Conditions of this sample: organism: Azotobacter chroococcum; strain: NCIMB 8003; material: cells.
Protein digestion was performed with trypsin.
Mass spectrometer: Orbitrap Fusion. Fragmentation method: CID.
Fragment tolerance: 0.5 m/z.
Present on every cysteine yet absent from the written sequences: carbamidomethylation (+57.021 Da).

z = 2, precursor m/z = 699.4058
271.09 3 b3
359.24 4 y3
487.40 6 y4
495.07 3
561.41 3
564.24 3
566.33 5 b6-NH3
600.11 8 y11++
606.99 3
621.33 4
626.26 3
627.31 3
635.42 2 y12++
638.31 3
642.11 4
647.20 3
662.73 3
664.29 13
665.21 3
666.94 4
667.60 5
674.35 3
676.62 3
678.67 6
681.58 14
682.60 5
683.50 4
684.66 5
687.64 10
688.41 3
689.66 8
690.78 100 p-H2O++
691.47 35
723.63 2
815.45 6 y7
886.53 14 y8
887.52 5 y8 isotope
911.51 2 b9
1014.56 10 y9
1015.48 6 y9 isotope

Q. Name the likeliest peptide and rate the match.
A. QAALQAQAEKLAR
Chance of being right: 99%
Next best: -

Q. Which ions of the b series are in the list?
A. b3 and b9.